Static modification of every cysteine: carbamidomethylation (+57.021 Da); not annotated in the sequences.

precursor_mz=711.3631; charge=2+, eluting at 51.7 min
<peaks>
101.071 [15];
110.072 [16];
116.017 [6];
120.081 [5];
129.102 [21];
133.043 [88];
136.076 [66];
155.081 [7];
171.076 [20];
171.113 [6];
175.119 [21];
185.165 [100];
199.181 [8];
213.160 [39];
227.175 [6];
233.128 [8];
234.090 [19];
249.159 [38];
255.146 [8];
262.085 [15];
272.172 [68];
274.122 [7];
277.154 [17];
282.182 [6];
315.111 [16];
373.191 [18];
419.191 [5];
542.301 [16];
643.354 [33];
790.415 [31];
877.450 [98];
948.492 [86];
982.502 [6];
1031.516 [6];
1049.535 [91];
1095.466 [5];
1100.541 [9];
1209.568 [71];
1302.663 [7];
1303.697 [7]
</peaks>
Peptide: VLCTASFTNGVPR (prob. 0.99)
Modified residues: only the fixed ones; Formula: C61H100N18O19S; Theoretical neutral mass: 1420.7133 Da; Matched intensity: 73%; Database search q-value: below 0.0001; Neutral mass: 1420.712 Da
Peaks accounted for:
m/z 120.081: F immonium
m/z 133.043: C(cam) immonium
m/z 175.119: y1+
m/z 185.165: a2+
m/z 213.160: b2+
m/z 234.090: internal-CT-CO
m/z 255.146: y2-NH3+
m/z 262.085: internal-CT
m/z 272.172: y2+
m/z 274.122: internal-LC
m/z 373.191: b3+
m/z 542.301: y5+
m/z 643.354: y6+
m/z 790.415: y7+
m/z 877.450: y8+
m/z 948.492: y9+
m/z 1031.516: y10-H2O+
m/z 1049.535: y10+
m/z 1209.568: y11+

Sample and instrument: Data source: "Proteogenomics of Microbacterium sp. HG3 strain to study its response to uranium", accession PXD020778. The sample is from Microbacterium sp. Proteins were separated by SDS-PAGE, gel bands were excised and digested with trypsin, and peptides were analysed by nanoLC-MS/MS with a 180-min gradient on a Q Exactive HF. Sample conditions: strain: HG3. The protein sample was treated with trypsin for digestion. Acquisition was done on Q Exactive HF.